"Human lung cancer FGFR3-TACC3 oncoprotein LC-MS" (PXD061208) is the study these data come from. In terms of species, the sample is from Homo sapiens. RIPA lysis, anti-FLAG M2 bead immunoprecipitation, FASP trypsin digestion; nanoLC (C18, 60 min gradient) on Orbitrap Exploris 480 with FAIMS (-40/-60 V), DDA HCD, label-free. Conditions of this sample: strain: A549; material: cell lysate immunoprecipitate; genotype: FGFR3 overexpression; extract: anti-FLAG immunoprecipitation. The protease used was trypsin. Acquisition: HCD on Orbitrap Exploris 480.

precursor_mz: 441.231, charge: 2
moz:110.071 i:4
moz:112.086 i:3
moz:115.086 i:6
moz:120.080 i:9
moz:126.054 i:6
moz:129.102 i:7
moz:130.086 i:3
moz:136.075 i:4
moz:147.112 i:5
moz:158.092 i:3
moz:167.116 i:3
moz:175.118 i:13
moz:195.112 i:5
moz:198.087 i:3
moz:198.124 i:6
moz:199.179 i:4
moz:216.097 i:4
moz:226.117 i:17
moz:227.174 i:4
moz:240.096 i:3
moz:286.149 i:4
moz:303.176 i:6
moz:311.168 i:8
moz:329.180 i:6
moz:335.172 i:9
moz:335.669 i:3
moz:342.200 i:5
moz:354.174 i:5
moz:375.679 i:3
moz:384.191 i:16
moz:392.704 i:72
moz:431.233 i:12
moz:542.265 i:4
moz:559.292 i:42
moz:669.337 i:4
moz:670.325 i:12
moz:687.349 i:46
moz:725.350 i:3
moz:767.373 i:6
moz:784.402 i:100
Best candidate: PPQQQQR (0.99)
Modified residues: none | Formula: C36H60N14O12 | Calculated mass: 880.4515 Da | Measured neutral mass: 880.447 Da | Peptide ends: one end was not made by the enzyme | Residues the ladder does not order: none
Interpreted peaks: 784.402: y6; 392.704: y6^2; 687.349: y5; 559.292: y4; 226.117: PQ internal; 384.191: y6-17^2; 175.118: y1; 431.233: y3; 670.325: y5-17; 767.373: y6-17; 198.124: PQ-28 internal; 303.176: y2; 354.174: PQQ internal; 195.112: b2; 542.265: y4-17; 286.149: y2-17; 167.116: a2; 112.086: imm(R-17); 335.669: y5-17^2; 158.092: y1-17